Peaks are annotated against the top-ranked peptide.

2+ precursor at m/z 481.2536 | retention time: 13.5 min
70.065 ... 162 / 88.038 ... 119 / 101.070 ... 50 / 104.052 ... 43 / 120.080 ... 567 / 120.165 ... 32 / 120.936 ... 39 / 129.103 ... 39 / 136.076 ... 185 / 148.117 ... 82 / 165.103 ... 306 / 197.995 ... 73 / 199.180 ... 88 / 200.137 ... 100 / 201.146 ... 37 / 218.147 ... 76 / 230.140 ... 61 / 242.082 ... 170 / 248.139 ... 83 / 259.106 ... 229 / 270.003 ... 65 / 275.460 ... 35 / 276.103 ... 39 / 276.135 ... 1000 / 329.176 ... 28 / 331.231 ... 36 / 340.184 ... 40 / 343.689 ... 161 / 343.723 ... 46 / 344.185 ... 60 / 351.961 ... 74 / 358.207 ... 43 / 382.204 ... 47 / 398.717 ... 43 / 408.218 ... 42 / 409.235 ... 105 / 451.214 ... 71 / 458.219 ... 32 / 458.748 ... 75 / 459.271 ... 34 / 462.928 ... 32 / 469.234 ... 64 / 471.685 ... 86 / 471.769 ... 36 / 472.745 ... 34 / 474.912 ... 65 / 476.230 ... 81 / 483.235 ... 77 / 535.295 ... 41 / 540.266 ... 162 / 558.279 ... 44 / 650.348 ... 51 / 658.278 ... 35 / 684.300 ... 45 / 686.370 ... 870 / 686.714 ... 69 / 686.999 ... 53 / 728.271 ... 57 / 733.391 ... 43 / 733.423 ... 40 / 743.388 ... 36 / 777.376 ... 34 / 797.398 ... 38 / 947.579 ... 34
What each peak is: 218.147 (y2 +AK), 476.230 (y4 +EE), 686.370 (y6 +PL), 343.689 (y6^2), 276.135 (b2 +FQ), 129.103 (y1-H2O), 200.137 (y2-H2O), 329.176 (y3-H2O), 458.219 (y4-H2O), 398.717 (y7-H2O^2), 259.106 (b2-NH3), 797.398 (b7-H2O), 248.139 (a2), 472.745 (precursor-NH3^2), 340.184 (int PLE), 540.266 (int PLEEA), 70.065 (imm(P)), 101.070 (imm(Q)), 120.080 (imm(F))
Call: FQPLEEAK, more likely than not, 80%
Observed mass: 960.493 Da

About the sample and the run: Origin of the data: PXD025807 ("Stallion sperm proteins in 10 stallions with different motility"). Sample species: Equus caballus. Sample details: material: spermatozoa; method: reversed-phase UHPLC, positive ESI, Q-TOF, auto MS/MS, label-free. The proteins underwent trypsin digestion. Precursor fragmentation: CID.